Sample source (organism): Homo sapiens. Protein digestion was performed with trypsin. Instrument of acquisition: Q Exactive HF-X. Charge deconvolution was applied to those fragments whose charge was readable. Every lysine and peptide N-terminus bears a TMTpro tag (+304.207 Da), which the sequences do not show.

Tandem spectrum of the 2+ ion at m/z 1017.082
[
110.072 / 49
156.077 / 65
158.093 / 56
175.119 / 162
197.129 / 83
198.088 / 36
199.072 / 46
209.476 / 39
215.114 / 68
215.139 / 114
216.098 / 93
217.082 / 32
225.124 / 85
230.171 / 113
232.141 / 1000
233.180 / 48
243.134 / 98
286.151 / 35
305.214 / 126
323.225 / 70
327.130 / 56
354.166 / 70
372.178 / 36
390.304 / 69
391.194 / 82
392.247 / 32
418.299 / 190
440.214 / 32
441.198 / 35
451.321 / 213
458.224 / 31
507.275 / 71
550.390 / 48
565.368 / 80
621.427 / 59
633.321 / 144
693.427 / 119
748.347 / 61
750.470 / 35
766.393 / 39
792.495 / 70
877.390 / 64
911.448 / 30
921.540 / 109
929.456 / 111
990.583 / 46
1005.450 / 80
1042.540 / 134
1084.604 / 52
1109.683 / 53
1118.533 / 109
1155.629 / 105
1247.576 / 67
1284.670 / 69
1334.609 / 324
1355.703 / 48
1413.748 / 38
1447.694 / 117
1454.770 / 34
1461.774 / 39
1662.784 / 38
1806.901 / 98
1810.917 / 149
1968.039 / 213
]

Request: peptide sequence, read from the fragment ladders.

From precursor m/z 1017.082 and charge 2+, the neutral mass comes to 2032.149 Da.

y ions in order from the C-terminus, measured from water plus a proton (19.018):
y1 451.321: +432.303 = K(+304.21)
y2 550.390: +99.069 = V
y3 621.427: +71.037 = A
y4 750.470: +129.043 = E
From the last y ion to the whole peptide (MH+): 1282.69 = a gap, left open

b series from the N-terminal end, starting value H+ (1.007):
b1 418.299: +417.292 = L/I with the terminal +304.21
b2 565.368: +147.069 = F
b3 693.427: +128.059 = Q
b4 792.495: +99.068 = V
b5 921.540: +129.045 = E
b6 1084.604: +163.064 = Y
b7 1155.629: +71.025 = A

Between the cleavages of b 1155.629 and y 750.470, by the precursor mass: 128.07 = Q

For the matched peptide, LFQVEYAQEAVK, the calculated mass is 2032.149 Da. Caveat: nothing in these steps tells L from I.

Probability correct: 99%
Assignments:
451.321: y1+
550.390: y2+
621.427: y3+
750.470: y4+
418.299: b1+
565.368: b2+
693.427: b3+
792.495: b4+
921.540: b5+
1084.604: b6+
1155.629: b7+
390.304: a1+
305.214: tag ion